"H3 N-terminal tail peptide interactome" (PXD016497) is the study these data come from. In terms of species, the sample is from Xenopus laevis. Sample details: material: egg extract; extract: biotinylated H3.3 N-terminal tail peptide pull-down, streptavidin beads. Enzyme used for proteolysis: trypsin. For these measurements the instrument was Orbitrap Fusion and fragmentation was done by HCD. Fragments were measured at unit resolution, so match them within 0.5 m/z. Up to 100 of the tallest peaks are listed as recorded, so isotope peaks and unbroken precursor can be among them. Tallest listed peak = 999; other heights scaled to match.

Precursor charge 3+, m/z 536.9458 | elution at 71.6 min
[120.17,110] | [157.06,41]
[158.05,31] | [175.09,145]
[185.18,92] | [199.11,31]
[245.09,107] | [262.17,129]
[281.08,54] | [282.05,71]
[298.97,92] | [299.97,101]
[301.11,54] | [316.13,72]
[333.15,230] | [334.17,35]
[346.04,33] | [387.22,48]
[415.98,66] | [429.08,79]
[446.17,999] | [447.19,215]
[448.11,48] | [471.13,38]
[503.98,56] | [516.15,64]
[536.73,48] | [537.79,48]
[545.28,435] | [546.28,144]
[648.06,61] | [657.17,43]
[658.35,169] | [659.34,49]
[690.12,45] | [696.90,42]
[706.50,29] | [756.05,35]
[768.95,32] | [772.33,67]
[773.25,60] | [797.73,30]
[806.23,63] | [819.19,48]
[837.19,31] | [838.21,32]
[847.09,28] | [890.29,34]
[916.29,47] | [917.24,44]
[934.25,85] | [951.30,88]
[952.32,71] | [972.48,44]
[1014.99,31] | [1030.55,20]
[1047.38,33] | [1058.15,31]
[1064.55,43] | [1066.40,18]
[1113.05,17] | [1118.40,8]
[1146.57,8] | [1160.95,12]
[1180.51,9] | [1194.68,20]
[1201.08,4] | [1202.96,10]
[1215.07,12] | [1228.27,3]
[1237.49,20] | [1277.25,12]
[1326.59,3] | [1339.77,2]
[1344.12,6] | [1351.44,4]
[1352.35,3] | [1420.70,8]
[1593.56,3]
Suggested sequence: LGTDESSFNLVLASR, 99%
Precursor mass error: +0.0 ppm
Explained intensity: 67%
Order taken from the database: L1-D4
Fragment annotation: 446.17: y4 | 545.28: y5 | 333.15: y3 | 447.19: y4 iso1 | 658.35: y6 | 175.09: y1 | 546.28: y5 iso1 | 262.17: y2 | 120.17: imm. F | 245.09: y2-NH3 | 185.18: b4-H2O^2+ | 951.30: b9 | 934.25: b9-NH3 | 429.08: y4-NH3 | 316.13: y3-NH3 | 772.33: y7 | 516.15: b5 | 503.98: y9^2+ | 659.34: y6 iso1 | 387.22: b4 | 690.12: b7 | 1064.55: b10 | 157.06: y1-H2O | 1047.38: b10-NH3 | 837.19: b8